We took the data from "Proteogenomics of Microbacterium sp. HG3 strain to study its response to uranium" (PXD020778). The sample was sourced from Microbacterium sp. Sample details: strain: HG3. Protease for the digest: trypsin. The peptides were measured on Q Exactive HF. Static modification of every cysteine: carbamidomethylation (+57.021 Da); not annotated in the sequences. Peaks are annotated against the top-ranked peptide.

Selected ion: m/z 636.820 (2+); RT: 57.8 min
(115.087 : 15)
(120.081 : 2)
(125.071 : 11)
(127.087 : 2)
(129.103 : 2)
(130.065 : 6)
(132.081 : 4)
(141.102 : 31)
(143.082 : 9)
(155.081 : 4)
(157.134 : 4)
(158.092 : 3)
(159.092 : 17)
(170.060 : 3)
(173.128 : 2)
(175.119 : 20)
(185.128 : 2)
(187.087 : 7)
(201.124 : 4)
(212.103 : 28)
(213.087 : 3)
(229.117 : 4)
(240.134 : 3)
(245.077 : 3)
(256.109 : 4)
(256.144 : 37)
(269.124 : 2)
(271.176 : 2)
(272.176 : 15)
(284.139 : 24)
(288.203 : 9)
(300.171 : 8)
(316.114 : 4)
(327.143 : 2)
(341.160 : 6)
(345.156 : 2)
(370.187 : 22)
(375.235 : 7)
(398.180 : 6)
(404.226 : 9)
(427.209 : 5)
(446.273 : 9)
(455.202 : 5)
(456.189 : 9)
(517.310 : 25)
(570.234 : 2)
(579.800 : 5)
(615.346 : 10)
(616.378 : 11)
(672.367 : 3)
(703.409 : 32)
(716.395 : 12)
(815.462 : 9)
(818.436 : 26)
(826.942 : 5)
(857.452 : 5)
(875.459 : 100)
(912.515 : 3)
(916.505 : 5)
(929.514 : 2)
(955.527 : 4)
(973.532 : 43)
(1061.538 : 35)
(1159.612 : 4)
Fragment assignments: y1 at 175.119, y2 at 288.203, y3 at 375.235, y4 at 446.273, y5 at 517.310, y6 at 616.378, y7 at 703.409, y8 at 818.436, y9 at 875.459, y10 at 1061.538, y11++ at 579.800, b3 at 212.103, b4 at 398.180, b5 at 455.202, b6 at 570.234, y1-NH3 at 158.092, y2-NH3 at 271.176, y9-H2O at 857.452, a4 at 370.187, a5 at 427.209, int(AA-CO) at 115.087, int(GP-CO) at 127.087, int(AA) at 143.082, int(GP) at 155.081, int(SL-CO) at 173.128, int(SL) at 201.124, int(PW-CO) at 256.144, int(PW) at 284.139, int(GPW) at 341.160, int(PWGD) at 456.189, imm W at 159.092
Proposed peptides:
- GGPWGDSVAASLR, 99%
Modified residues: none
Chemical formula: C55H85N17O18
From protein: Uroporphyrinogen-III synthase (NMQ05_16295, A0ACD4B4N8)
Residues: 22-34
Order not fixed by the main ion series: none